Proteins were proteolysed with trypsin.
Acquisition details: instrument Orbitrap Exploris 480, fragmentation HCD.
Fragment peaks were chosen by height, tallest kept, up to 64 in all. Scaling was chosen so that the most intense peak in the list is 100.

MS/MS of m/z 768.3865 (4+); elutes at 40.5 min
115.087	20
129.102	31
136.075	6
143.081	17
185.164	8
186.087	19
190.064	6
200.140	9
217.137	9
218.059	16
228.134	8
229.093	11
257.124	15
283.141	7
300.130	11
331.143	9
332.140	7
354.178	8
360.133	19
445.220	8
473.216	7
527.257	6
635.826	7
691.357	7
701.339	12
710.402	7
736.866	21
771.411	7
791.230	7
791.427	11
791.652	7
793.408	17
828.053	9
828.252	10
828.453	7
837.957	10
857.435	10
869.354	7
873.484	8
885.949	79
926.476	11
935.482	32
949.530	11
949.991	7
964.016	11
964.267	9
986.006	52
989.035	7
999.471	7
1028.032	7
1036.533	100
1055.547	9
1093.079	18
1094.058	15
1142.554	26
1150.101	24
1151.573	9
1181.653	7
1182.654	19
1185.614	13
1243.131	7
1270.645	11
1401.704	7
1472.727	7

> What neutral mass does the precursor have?
Evaluating 4 × (m/z − 1.00728) gives 3069.517 Da.

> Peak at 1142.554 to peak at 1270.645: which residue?
The gap comes to 128.091. The residue that fits is lysine (K), residue mass 128.095.

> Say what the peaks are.
y5 = 710.402, y7 = 926.476, y9 = 1142.554, y10 = 1270.645, y10++ = 635.826, y12 = 1472.727, y12++ = 736.866, y13++ = 793.408, y14++ = 857.435, y15++ = 885.949, y16++ = 935.482, y17++ = 986.006, y18++ = 1036.533, y18+++ = 691.357, y19++ = 1093.079, y20++ = 1150.101, y21++ = 1185.614, b2 = 143.081, b3 = 257.124, b4 = 360.133, b5 = 473.216, b10 = 999.471, b9-NH3 = 869.354, a2 = 115.087, a4 = 332.140, a5 = 445.220, internal AN = 186.087, internal NC-CO = 190.064, internal LN-CO = 200.140, internal NC = 218.059, internal LN = 228.134, internal NN = 229.093, internal NNA = 300.130, internal NCL = 331.143, Y immonium = 136.075

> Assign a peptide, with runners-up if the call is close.
AANCLNNANITTVGQLAMKSESEMLKYR
Reliability: confident, 99%

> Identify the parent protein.
DNA-directed RNA polymerase subunit alpha (rpoA, B2UL53), residues 283 to 310.

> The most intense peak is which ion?
Peak at m/z 1036.533, assigned y18++: the last 18 residues (TTVGQLAMKSESEMLKYR), charge 2+.

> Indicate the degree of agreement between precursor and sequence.
Compared with the calculated m/z (768.3834), the error amounts to +4.0 ppm.